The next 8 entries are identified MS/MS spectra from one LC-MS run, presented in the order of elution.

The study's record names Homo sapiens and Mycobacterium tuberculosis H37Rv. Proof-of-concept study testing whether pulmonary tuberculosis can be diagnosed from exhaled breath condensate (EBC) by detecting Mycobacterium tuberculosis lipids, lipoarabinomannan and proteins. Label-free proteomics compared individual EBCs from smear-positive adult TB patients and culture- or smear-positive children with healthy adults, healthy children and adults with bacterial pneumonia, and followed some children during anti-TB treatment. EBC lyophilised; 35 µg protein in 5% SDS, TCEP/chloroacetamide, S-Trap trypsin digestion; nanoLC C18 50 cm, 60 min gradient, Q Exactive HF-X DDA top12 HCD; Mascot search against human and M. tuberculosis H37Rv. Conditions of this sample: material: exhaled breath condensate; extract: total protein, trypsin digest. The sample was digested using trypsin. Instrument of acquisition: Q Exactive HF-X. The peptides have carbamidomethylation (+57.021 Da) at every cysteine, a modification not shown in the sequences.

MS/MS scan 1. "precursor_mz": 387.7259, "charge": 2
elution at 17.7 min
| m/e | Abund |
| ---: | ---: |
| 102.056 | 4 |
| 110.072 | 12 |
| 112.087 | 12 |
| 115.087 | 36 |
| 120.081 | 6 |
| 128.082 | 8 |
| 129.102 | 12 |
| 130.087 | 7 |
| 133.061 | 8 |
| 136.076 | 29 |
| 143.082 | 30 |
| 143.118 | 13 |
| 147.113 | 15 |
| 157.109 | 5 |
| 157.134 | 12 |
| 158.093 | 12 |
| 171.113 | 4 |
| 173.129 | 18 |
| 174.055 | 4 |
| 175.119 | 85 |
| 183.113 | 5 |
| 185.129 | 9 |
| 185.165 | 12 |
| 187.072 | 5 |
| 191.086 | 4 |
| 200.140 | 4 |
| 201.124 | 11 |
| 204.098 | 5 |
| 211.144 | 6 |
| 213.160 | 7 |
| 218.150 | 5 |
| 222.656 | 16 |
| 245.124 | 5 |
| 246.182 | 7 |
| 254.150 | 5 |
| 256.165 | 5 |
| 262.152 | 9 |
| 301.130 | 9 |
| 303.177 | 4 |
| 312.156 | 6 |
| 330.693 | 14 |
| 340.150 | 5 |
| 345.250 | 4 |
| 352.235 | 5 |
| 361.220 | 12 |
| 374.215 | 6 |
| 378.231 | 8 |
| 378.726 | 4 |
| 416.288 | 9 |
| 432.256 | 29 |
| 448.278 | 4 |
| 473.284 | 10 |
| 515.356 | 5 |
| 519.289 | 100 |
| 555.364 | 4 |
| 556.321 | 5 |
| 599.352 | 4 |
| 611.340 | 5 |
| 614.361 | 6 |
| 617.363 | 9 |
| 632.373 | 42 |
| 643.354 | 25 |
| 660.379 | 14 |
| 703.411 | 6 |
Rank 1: AALSAVSR
Certainty: 99%
Lower-ranked matches: -
Annotated peaks:
mz,ion
175.119,y_1+ +R
262.152,y_2+ +S
361.220,y_3+ +V
432.256,y_4+ +A
519.289,y_5+ +S
632.373,y_6+ +L
703.411,y_7+ +A
143.082,b_2+ +AA
256.165,b_3+ +L
157.109,y_1-H2O+
158.093,y_1-NH3+
245.124,y_2-NH3+
614.361,y_6-H2O+
115.087,a_2+
378.726,precursor-H2O++
143.118,int. AV-CO
157.134,int. AL-CO
171.113,int. AV
173.129,int. LS-CO
183.113,int. LS-H2O
185.129,int. AL
201.124,int. LS
112.087,R-NH3 immonium

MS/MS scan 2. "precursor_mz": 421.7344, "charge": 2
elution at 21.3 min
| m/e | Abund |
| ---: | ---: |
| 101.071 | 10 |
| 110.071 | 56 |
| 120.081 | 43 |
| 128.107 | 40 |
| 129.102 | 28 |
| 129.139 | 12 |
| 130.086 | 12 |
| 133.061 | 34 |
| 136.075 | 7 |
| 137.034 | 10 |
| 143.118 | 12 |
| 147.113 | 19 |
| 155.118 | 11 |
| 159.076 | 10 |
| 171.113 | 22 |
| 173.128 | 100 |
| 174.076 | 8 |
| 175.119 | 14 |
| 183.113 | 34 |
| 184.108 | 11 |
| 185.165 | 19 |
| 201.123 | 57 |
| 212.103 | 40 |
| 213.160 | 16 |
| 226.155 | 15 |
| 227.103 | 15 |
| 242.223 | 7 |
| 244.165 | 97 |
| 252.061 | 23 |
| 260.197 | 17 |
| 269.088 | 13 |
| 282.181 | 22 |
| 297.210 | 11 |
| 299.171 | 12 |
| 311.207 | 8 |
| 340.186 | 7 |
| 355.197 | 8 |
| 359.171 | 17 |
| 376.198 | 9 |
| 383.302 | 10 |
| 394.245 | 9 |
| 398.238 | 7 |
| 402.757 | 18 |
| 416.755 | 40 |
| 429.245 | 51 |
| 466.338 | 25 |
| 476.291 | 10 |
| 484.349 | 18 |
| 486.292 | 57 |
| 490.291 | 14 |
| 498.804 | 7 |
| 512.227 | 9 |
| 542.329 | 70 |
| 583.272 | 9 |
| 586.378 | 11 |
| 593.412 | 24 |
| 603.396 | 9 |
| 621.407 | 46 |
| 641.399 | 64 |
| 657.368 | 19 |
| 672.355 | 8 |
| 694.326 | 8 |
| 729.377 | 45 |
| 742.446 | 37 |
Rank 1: LGADPELK
Certainty: 90%
Lower-ranked matches: -
Annotated peaks:
mz,ion
147.113,y_1+ +K
260.197,y_2+ +L
486.292,y_4+ +PE
672.355,y_6+ +AD
729.377,y_7+ +G
171.113,b_2+ +LG
583.272,b_6+
129.102,y_1-H2O+
130.086,y_1-NH3+
143.118,a_2+

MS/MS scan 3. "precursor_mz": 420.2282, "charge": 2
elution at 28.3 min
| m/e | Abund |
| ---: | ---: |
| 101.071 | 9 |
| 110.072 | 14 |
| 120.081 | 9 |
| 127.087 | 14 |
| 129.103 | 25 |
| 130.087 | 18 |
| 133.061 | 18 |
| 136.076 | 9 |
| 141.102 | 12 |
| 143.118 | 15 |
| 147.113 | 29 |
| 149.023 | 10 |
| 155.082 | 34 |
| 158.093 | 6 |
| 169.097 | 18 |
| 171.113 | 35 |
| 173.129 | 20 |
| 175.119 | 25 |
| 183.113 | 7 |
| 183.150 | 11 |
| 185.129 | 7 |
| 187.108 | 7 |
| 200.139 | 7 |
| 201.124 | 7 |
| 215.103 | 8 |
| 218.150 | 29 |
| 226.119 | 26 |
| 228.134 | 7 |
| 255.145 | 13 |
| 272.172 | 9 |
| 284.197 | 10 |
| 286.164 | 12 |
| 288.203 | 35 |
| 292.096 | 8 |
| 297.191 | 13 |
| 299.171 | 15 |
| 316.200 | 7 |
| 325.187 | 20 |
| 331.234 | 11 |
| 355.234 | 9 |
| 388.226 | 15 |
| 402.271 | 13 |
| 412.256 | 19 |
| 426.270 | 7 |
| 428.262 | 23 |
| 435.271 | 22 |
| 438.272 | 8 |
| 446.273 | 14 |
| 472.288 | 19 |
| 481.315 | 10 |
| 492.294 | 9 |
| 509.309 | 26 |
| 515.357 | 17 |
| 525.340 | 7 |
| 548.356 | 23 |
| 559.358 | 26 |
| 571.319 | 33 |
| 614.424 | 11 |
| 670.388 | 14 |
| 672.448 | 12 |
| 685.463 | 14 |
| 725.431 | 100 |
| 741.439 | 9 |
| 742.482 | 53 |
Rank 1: SGM[Oxidation]IFIR
Certainty: 90%
Lower-ranked matches: -
Annotated peaks:
mz,ion
175.119,y_1+ +R
288.203,y_2+ +I
435.271,y_3+ +F
548.356,y_4+ +I
292.096,b_3+ +SGM[Oxidation]
158.093,y_1-NH3+
388.226,precursor-CH4SO++
120.081,F immonium

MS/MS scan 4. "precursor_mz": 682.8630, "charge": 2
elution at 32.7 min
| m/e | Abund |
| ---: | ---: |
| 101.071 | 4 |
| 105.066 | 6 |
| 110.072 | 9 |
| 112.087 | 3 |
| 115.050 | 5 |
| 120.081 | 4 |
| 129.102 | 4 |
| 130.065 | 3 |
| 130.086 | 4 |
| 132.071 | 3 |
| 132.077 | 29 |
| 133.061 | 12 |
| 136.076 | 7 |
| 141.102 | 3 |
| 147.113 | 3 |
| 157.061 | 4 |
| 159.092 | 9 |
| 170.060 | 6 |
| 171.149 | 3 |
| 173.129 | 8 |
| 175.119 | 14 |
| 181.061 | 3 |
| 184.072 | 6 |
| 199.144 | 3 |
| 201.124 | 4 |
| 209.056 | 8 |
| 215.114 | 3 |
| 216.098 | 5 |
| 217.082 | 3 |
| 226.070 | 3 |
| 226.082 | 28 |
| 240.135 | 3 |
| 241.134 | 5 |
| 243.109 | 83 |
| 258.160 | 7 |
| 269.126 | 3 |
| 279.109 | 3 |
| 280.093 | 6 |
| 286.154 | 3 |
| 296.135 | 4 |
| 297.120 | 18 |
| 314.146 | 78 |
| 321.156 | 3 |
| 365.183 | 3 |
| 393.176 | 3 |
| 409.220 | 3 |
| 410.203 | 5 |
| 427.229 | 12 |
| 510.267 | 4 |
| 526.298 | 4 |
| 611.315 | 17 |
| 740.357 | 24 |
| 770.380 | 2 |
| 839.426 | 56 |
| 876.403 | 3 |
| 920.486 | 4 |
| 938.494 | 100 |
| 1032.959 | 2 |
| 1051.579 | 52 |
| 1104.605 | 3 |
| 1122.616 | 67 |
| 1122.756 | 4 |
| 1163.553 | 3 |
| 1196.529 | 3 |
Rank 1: NQAIVVETTAYR
Certainty: 99%
Lower-ranked matches: -
Annotated peaks:
mz,ion
175.119,y_1+ +R
409.220,y_3+ +AY
510.267,y_4+ +T
611.315,y_5+ +T
740.357,y_6+ +E
839.426,y_7+ +V
938.494,y_8+ +V
1051.579,y_9+ +I
1122.616,y_10+ +A
243.109,b_2+ +NQ
314.146,b_3+ +A
427.229,b_4+ +I
526.298,b_5+ +V
321.156,y_2-NH3+
920.486,y_8-H2O+
1104.605,y_10-H2O+
226.082,b_2-NH3+
296.135,b_3-H2O+
297.120,b_3-NH3+
410.203,b_4-NH3+
215.114,a_2+
286.154,a_3+
171.149,int. VV-CO
199.144,int. VV
101.071,Q immonium
112.087,R-NH3 immonium
136.076,Y immonium

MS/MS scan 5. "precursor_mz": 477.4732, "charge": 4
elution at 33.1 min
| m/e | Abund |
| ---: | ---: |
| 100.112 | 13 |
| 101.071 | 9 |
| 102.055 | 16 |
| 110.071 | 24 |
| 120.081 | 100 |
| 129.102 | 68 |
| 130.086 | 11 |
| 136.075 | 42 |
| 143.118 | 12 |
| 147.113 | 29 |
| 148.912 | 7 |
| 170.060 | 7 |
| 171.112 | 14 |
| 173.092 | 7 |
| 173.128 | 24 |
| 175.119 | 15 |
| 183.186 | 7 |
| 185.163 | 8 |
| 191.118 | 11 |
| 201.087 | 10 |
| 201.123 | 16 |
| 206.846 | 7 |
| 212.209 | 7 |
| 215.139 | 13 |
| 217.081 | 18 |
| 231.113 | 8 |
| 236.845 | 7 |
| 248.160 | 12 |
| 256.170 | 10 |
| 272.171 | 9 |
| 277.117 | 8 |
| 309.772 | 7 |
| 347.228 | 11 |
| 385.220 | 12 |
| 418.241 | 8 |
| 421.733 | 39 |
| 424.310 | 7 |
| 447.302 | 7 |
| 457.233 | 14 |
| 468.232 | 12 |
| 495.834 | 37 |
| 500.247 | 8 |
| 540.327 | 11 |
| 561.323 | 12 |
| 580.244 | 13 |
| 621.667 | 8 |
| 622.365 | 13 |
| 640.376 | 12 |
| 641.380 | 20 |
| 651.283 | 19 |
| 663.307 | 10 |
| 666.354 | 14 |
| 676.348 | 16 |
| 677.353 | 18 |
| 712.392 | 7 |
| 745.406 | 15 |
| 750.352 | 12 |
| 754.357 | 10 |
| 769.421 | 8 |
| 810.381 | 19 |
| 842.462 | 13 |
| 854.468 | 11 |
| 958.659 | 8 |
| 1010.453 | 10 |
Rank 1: VAGHDQAAFAEFYDHTK
Certainty: 99%
Lower-ranked matches: -
Annotated peaks:
mz,ion
147.113,y_1+ +K
248.160,y_2+ +T
385.220,y_3+ +H
500.247,y_4+ +D
663.307,y_5+ +Y
810.381,y_6+ +F
1010.453,y_8+ +AE
171.112,b_2+ +VA
750.352,b_8+
129.102,y_1-H2O+
130.086,y_1-NH3+
143.118,a_2+
101.071,Q immonium
102.055,E immonium
110.071,H immonium
120.081,F immonium
136.075,Y immonium
Probable second peptide in the scan: ATRPLTIDDVVTK [z=3] - b_2+ 173.092, y_3+ 347.228, y_5+ 561.323, b_6+ 640.376, y_6+ 676.348

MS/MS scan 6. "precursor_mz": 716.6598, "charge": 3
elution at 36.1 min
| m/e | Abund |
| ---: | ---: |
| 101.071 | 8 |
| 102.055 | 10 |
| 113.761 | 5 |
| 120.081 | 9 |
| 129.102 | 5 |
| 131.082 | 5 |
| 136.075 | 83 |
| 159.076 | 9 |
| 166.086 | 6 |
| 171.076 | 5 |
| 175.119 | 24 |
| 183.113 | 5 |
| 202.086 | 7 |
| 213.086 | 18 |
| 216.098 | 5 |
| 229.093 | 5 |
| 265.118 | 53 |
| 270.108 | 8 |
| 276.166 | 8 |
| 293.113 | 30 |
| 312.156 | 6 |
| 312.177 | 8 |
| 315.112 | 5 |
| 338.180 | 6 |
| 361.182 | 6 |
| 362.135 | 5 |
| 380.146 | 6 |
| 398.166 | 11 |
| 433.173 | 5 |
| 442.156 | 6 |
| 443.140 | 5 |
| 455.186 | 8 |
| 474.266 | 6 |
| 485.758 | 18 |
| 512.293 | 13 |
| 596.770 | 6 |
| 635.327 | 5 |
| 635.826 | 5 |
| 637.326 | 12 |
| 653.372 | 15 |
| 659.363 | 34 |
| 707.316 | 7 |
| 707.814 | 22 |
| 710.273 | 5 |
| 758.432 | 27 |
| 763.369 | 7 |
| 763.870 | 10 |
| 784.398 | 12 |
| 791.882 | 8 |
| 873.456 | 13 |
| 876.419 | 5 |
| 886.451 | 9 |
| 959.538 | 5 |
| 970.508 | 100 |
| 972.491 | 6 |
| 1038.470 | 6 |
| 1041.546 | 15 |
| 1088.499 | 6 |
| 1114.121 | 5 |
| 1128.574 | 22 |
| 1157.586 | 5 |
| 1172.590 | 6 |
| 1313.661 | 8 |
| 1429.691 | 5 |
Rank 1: YESADGPDGQSAPDVFTVHR
Certainty: 99%
Lower-ranked matches: -
Annotated peaks:
mz,ion
175.119,y_1+ +R
312.177,y_2+ +H
512.293,y_4+ +TV
659.363,y_5+ +F
758.432,y_6+ +V
873.456,y_7+ +D
970.508,y_8+ +P
485.758,y_8++
1041.546,y_9+ +A
1128.574,y_10+ +S
1313.661,y_12+ +GQ
763.369,y_14++ +PD
791.882,y_15++ +G
293.113,b_2+ +YE
380.146,b_3+ +S
362.135,b_3-H2O+
433.173,b_4-H2O+
265.118,a_2+
131.082,int. SA-CO
159.076,int. SA
213.086,int. PD
216.098,int. QS
270.108,int. DGP
312.156,int. PDV
338.180,int. TVH
398.166,int. PDGQ
101.071,Q immonium
102.055,E immonium
120.081,F immonium
136.075,Y immonium
763.870,y_14++ iso1

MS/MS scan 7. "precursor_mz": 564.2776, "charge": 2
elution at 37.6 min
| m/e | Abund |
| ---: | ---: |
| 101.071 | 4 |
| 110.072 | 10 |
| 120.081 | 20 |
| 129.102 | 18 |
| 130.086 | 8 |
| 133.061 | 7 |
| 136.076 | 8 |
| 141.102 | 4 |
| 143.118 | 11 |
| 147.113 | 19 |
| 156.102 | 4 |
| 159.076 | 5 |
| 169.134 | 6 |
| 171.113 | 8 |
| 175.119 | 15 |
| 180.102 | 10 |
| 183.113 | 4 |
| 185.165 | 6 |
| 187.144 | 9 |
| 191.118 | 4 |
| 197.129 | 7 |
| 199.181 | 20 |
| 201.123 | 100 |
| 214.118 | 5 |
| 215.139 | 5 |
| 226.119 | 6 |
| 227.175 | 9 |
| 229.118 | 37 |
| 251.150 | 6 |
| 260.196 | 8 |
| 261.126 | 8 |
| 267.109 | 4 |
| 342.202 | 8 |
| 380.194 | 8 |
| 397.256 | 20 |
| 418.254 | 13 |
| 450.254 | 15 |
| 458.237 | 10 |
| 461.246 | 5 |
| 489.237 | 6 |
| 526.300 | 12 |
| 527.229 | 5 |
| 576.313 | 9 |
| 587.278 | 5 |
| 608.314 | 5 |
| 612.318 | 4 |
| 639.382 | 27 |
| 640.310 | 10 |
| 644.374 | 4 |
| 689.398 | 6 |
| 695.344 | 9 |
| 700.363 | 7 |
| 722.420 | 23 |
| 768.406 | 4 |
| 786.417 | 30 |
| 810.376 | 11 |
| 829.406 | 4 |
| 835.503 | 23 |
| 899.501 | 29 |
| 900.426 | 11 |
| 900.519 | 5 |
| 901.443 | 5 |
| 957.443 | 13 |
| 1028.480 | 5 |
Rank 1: VAFDSFTNAR
Certainty: 90%
Lower-ranked matches: -
Annotated peaks:
mz,ion
175.119,y_1+ +R
461.246,y_4+ +TNA
608.314,y_5+ +F
695.344,y_6+ +S
810.376,y_7+ +D
957.443,y_8+ +F
1028.480,y_9+ +A
171.113,b_2+ +VA
143.118,a_2+
120.081,F immonium
Probable second peptide in the scan: DIIM[Oxidation]LEHIK [z=2] - y_1+ 147.113, b_2+ 229.118, y_2+ 260.196, b_3+ 342.202, y_3+ 397.256, b_4+ 489.237, y_4+ 526.300, y_5+ 639.382, y_6+ 786.417, y_7+ 899.501

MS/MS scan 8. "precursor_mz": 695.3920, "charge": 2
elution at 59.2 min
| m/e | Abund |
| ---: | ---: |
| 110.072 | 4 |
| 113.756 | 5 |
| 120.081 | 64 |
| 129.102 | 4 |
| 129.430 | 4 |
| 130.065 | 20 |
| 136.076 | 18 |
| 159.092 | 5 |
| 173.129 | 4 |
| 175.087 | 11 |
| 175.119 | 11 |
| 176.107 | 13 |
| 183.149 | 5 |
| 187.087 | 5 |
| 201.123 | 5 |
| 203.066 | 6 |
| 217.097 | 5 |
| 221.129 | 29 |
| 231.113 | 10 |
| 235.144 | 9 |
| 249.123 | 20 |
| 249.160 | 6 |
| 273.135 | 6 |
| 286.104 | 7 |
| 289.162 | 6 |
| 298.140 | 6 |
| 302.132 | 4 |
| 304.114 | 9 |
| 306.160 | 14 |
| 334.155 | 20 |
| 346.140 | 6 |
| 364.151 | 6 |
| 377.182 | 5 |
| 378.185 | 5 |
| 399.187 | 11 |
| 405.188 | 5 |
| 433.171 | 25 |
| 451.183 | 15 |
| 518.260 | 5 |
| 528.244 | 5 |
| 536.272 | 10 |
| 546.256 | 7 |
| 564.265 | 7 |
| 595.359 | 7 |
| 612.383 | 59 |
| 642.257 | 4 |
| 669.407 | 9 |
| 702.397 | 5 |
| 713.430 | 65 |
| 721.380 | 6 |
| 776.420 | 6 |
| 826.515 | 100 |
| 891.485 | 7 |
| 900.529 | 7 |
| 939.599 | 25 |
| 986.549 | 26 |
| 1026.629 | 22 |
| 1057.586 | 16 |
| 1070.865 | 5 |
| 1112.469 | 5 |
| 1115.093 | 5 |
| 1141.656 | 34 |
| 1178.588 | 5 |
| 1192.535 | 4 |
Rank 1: FTDSIITPLINR
Certainty: 99%
Lower-ranked matches: -
Annotated peaks:
mz,ion
175.119,y_1+ +R
289.162,y_2+ +N
612.383,y_5+ +PLI
713.430,y_6+ +T
826.515,y_7+ +I
939.599,y_8+ +I
1026.629,y_9+ +S
1141.656,y_10+ +D
249.123,b_2+ +FT
364.151,b_3+ +D
451.183,b_4+ +S
564.265,b_5+ +I
595.359,y_5-NH3+
231.113,b_2-H2O+
346.140,b_3-H2O+
433.171,b_4-H2O+
546.256,b_5-H2O+
221.129,a_2+
536.272,a_5+
173.129,int. SI-CO
201.123,int. SI
203.066,int. DS
286.104,int. TDS-H2O
304.114,int. TDS
120.081,F immonium